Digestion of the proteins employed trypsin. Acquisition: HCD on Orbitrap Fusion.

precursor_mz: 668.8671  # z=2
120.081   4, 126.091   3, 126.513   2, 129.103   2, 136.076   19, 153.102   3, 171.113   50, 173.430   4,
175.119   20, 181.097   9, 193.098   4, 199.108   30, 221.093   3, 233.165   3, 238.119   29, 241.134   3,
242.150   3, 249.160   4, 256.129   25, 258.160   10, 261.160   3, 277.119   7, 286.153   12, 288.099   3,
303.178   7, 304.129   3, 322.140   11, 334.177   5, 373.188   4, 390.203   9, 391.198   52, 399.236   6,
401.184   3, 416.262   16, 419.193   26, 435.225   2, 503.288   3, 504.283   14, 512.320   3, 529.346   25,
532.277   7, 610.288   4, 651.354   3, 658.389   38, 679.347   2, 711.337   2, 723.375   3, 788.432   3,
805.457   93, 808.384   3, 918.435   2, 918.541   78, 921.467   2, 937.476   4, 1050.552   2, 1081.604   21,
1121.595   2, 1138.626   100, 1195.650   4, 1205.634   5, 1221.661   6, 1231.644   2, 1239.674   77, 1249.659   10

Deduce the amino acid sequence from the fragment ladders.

Neutral mass 1335.720 Da (precursor m/z 668.8671, 2+).

y series, read from the C-terminus, beginning at water plus a proton (19.018):
y1 175.119: +156.101 = R
y2 303.178: +128.059 = Q
y3 416.262: +113.084 = L/I
y4 529.346: +113.084 = L/I
y5 658.389: +129.043 = E
y6 805.457: +147.068 = F
y7 918.541: +113.084 = L/I
y8 1081.604: +163.063 = Y
y9 1138.626: +57.022 = G
y10 1239.674: +101.048 = T
Delta mass, final y ion to intact peptide (MH+): 97.05 = P

With a proton (1.007) as the starting point, the b ladder from the N-terminus reads:
b2 199.108: +198.101 = maybe P + T; order not shown
b3 256.129: +57.021 = G
b4 419.193: +163.064 = Y
b5 532.277: +113.084 = L/I
b6 679.347: +147.070 = F
b7 808.384: +129.037 = E
b8 921.467: +113.083 = L/I
Between the last b ion and the whole peptide (MH+ - H2O): 397.25 = a gap that this step does not resolve

The peptide comes out as PTGYIFELIQR, calculated mass 1335.719 Da. The masses do not tell L from I, so that choice is not read from the ladders.

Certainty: 99%
Ion assignments:
  175.12 y(1)
  303.18 y(2)
  416.26 y(3)
  529.35 y(4)
  658.39 y(5)
  805.46 y(6)
  918.54 y(7)
  1081.60 y(8)
  1138.63 y(9)
  1239.67 y(10)
  199.11 b(2)
  256.13 b(3)
  419.19 b(4)
  532.28 b(5)
  679.35 b(6)
  808.38 b(7)
  921.47 b(8)
  286.15 y(2)-NH3
  399.24 y(3)-NH3
  512.32 y(4)-NH3
  788.43 y(6)-NH3
  1121.60 y(9)-NH3
  1221.66 y(10)-H2O
  181.10 b(2)-H2O
  238.12 b(3)-H2O
  401.18 b(4)-H2O
  171.11 a(2)
  391.20 a(4)
  504.28 a(5)
  651.35 a(6)
  193.10 internal GY-CO
  221.09 internal GY
  233.17 internal IF-CO
  242.15 internal IQ
  261.16 internal IF
  277.12 internal FE
  304.13 internal TGY-H2O
  322.14 internal TGY
  334.18 internal GYI
  390.20 internal IFE
  435.23 internal TGYI
  503.29 internal IFEL
  120.08 imm F
  136.08 imm Y